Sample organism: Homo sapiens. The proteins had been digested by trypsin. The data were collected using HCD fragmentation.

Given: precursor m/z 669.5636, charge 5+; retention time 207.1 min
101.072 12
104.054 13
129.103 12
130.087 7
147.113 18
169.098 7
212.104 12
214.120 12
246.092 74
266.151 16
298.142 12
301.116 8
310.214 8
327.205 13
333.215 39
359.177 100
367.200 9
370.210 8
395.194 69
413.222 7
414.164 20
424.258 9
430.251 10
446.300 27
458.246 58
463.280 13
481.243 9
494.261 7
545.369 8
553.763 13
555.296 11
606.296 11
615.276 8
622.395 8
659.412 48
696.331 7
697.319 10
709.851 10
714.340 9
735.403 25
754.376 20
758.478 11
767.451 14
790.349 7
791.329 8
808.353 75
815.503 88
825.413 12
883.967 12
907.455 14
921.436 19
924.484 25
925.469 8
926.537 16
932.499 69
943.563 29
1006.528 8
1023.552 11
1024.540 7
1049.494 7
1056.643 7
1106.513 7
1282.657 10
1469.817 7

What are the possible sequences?
MNIVPIVNTNDAVVPPAEPNSDLQGVNVISVK (firm)

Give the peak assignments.
147.113 → y1
333.215 → y3
446.300 → y4
545.369 → y5
659.412 → y6
758.478 → y7
815.503 → y8
943.563 → y9
1056.643 → y10
735.403 → y14²⁺
883.967 → y17²⁺
932.499 → y18²⁺
246.092 → b2
359.177 → b3
458.246 → b4
555.296 → b5
767.451 → b7
1282.657 → b12
129.103 → y1-H2O
130.087 → y1-NH3
926.537 → y9-NH3
463.280 → y9-H2O²⁺
430.251 → a4
169.098 → internal-PA
212.104 → internal-PN
214.120 → internal-VN
266.151 → internal-PPA
298.142 → internal-PAE
301.116 → internal-NDA
310.214 → internal-IVP
327.205 → internal-NIV
370.210 → internal-GVNV
395.194 → internal-PPAE
414.164 → internal-PNSD
424.258 → internal-NIVP
101.072 → immonium Q
104.054 → immonium M